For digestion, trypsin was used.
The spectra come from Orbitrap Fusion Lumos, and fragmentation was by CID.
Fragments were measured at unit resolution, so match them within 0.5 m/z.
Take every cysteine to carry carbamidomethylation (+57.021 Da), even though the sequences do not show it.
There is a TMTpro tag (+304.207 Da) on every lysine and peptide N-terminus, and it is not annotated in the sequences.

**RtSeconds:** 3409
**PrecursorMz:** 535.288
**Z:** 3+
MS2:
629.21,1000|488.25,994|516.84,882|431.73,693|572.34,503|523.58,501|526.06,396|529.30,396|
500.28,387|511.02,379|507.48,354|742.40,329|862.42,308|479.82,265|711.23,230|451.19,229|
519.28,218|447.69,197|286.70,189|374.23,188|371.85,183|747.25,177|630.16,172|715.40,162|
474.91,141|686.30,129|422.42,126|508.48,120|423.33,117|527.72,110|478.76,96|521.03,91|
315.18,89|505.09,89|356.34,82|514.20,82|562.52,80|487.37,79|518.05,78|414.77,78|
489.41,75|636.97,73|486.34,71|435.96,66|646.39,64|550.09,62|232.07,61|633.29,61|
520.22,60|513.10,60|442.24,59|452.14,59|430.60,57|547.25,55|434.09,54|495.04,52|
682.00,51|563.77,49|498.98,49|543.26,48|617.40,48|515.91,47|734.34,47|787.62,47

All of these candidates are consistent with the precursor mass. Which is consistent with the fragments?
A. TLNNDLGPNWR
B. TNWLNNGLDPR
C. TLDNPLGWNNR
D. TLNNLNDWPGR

A
Matches (b and y ions) = 13 for A, 3 for B, 3 for C and 8 for D.

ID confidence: 99%
Assigned peaks: 286.70 y4(2+), 315.18 y5(2+), 371.85 y6(2+), 431.73 b5(2+), 486.34 y8(2+), 488.25 b6(2+), 516.84 b7(2+), 519.28 b2, 520.22 b2 M+1, 529.30 precursor-H2O(3+), 543.26 y9(2+), 572.34 y4, 629.21 y5, 630.16 y5 M+1, 633.29 b3, 715.40 b10(2+), 742.40 y6, 747.25 b4, 862.42 b5